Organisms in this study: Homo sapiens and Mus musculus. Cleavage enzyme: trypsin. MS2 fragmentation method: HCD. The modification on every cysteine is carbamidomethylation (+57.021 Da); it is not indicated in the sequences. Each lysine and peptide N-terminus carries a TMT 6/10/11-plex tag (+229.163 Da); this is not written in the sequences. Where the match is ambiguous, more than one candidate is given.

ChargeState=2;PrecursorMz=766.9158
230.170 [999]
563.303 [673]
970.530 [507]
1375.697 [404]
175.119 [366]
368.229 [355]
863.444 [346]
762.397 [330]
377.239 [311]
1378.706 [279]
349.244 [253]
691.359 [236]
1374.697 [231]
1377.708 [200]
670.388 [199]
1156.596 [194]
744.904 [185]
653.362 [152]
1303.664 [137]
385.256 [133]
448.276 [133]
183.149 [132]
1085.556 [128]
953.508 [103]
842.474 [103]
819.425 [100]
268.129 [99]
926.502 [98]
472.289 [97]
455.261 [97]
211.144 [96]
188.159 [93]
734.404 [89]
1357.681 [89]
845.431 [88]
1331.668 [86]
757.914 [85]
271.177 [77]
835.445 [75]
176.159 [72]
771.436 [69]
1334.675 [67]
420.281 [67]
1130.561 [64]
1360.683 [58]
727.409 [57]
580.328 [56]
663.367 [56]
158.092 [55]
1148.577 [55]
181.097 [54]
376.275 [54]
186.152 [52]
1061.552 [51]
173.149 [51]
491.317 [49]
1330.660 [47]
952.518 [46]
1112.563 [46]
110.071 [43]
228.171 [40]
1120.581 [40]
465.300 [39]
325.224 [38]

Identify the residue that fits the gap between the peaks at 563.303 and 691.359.
Subtraction gives 128.056, which matches the residue mass of glutamine (Q) (128.059).

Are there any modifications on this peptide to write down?
No.

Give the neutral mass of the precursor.
Using (m/z − 1.00728) × 2, the mass is 1531.817 Da.

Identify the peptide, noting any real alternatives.
FADQATPTSPIR
Probability: 99%
Could also be: none in contention

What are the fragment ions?
whole tag 230.170; b3+ 563.303; y9+ 970.530; y1+ 175.119; y3-NH3+ 368.229; b6+ 863.444; b5+ 762.397; b1+ 377.239; a1+ 349.244; b4+ 691.359; y6+ 670.388; y11+ 1156.596; y6-NH3+ 653.362; y3+ 385.256; b2+ 448.276; int(PI-CO) 183.149; y10+ 1085.556; y9-NH3+ 953.508; y8+ 842.474; y4+ 472.289; y4-NH3+ 455.261; int(PI) 211.144; a5+ 734.404; b6-H2O+ 845.431; parent-H2O++ 757.914; y2-NH3+ 271.177; a6+ 835.445; y7+ 771.436; a2+ 420.281; b9-H2O+ 1130.561; a4+ 663.367; y1-NH3+ 158.092; b9+ 1148.577; b8+ 1061.552; y9-H2O+ 952.518; a9+ 1120.581

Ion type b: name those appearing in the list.
b1, b2, b3, b4, b5, b6, b8 and b9.

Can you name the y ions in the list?
y1, y3, y4, y6, y7, y8, y9, y10 and y11.